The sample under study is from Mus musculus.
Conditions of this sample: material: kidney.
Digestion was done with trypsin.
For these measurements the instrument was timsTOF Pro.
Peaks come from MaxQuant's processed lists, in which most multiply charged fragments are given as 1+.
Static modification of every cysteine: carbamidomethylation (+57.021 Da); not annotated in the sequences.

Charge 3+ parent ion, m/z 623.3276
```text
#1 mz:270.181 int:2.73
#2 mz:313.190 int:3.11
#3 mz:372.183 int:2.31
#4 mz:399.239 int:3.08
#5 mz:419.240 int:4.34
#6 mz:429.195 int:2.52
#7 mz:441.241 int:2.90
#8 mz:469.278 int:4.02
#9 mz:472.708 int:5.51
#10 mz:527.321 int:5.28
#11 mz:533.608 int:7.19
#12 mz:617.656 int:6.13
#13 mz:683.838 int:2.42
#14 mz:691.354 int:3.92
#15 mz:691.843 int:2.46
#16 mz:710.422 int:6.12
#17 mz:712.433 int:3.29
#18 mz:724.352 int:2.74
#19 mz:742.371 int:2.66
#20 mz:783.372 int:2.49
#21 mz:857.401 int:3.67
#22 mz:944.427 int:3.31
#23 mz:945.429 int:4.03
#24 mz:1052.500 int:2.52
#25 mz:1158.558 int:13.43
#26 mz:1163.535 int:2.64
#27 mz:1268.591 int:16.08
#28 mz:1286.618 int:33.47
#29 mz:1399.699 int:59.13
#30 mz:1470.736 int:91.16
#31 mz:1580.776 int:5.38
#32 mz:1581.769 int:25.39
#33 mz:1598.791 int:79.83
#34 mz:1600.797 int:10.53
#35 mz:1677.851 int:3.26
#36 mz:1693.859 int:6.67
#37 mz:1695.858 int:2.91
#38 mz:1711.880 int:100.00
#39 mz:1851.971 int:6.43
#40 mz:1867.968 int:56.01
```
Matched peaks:
419.240: y3 +PFR
742.371: y6 +EGH
857.401: y7 +D
429.195: y7 2+
944.427: y8 +S
1158.558: y9 +K[+86.0368]
1286.618: y10 +Q
1399.699: y11 +I
1470.736: y12 +A
1598.791: y13 +Q
1711.880: y14 +I
270.181: b3 +GVI
469.278: b5 +QA
710.422: b7 +IQ
1693.859: b15
724.352: y6-H2O
1268.591: y10-H2O
691.354: y11-H2O 2+
691.843: y11-NH3 2+
1580.776: y13-H2O
1581.769: y13-NH3
617.656: precursor-NH3 3+
1867.968: precursor
313.190: int. IQA
527.321: int. AIQK[+86.0368]
First choice: GVIQAIQK[+86.0368]SDEGHPFR (good, 90%)
Modifications: hydroxyisobutyrylation on K8
Elemental formula: C82H130N24O26
Precursor error: +1.2 ppm
Protein: Reticulon-4 (Rtn4, Q99P72)
Protein's organism: Mus musculus
Neutral mass: 1866.961 Da
Residues whose order the peaks leave open: G1-V2, E11-H13, P14-F15